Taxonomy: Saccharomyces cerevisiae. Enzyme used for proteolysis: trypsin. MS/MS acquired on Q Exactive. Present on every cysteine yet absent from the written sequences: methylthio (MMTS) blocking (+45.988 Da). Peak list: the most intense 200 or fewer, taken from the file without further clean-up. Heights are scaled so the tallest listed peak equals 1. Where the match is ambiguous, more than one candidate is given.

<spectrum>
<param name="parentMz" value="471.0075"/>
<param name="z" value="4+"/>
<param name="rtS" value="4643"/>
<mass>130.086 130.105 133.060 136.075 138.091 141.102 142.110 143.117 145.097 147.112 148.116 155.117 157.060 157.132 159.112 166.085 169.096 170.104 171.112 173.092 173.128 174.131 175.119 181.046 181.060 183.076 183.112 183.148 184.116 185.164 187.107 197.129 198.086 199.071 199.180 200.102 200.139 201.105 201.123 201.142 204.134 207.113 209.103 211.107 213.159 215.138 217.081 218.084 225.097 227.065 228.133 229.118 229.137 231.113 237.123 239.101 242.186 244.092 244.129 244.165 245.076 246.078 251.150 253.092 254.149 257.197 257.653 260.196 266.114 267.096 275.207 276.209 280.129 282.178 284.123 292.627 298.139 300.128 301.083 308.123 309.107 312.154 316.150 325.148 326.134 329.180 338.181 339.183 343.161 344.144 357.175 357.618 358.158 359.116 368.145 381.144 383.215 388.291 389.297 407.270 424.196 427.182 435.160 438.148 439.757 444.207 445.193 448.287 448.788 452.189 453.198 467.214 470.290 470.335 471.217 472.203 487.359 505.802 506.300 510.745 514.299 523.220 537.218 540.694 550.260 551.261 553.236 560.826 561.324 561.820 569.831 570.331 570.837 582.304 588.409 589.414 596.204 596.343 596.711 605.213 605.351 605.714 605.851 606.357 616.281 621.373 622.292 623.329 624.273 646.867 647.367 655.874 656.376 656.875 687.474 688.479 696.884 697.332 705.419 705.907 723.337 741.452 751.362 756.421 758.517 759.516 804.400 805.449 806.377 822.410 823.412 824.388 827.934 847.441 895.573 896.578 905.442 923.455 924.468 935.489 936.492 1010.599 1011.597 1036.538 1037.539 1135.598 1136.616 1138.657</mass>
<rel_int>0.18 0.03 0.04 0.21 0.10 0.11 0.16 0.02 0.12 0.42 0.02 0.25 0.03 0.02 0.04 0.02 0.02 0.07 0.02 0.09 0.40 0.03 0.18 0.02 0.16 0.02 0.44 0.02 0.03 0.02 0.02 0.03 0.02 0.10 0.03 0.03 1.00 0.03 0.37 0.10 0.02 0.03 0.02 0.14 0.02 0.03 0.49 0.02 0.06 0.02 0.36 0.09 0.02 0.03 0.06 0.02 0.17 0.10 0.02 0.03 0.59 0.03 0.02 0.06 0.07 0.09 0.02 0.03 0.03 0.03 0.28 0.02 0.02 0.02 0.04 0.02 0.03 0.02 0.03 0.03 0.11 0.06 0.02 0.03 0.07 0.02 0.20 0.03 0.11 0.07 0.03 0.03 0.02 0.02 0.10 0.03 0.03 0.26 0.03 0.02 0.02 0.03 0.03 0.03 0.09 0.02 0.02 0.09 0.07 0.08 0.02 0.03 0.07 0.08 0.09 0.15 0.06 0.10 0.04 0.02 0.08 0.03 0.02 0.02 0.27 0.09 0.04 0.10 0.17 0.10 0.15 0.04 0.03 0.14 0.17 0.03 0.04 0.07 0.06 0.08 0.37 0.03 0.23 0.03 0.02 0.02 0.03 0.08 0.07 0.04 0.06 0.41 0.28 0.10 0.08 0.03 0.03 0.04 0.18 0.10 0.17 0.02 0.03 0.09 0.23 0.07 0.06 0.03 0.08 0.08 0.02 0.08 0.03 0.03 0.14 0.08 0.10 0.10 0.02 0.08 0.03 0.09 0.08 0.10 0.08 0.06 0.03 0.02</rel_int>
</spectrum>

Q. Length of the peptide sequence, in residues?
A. Residue count: 17.

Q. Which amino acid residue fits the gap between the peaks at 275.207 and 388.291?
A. The match is leucine or isoleucine (L/I): gap 113.084, residue mass 113.084.

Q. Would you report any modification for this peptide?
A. No.

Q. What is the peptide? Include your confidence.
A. NLDEVTAQDHAVTVLKK
Conf.: 0.99
Could also be: none close

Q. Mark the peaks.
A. 130.086 y1-17, 143.117 int(AV-28), 145.097 int(TA-28), 147.112 y1, 148.116 y1+i, 171.112 int(AV), 173.092 int(TA), 173.128 int(VT-28), 174.131 int(VT-28)+i, 183.112 int(VT-18), 184.116 int(VT-18)+i, 185.164 int(VL-28), 200.102 int(AQ), 200.139 a2, 201.123 int(VT), 201.142 a2+i, 209.103 int(HA), 211.107 b2-17, 213.159 int(VL), 217.081 int(DE-28), 218.084 int(DE-28)+i, 225.097 int(DH-28), 227.065 int(DE-18), 228.133 b2, 229.118 int(LD), 229.137 b2+i, 242.186 int(LK), 244.092 int(QD), 245.076 int(DE), 246.078 int(DE)+i, 253.092 int(DH), 257.197 y2-18, 275.207 y2, 276.209 y2+i, 325.148 b3-18, 326.134 b3-17, 343.161 b3, 344.144 int(DEV), 358.158 int(LDE), 388.291 y3, 389.297 y3+i, 445.193 int(DEVT), 448.287 y8(2+), 448.788 y8(2+)+i, 452.189 int(AQDH), 487.359 y4, 505.802 y9(2+), 506.300 y9(2+)+i, 560.826 y10-18(2+), 561.324 y10-17(2+), 561.820 y10-17(2+)+i, 569.831 y10(2+), 570.331 y10(2+)+i, 570.837 y10(2+)+2i, 588.409 y5, 589.414 y5+i, 596.343 y11-18(2+), 605.351 y11(2+), 605.851 y11(2+)+i, 606.357 y11(2+)+2i, 646.867 y12-18(2+), 647.367 y12-17(2+), 655.874 y12(2+), 656.376 y12(2+)+i, 656.875 y12(2+)+2i, 687.474 y6, 688.479 y6+i, 758.517 y7, 759.516 y7+i, 895.573 y8, 896.578 y8+i, 1010.599 y9, 1011.597 y9+i, 1138.657 y10

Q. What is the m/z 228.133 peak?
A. You are looking at b2 at m/z 228.133, which corresponds to the first 2 residues (NL), charge 1+.

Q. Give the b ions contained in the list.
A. b2 and b3.

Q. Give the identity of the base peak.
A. m/z: 200.139 | Ion: a2 | Description: the first 2 residues (NL), charge 1+, minus CO

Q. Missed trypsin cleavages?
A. 1 (after K16).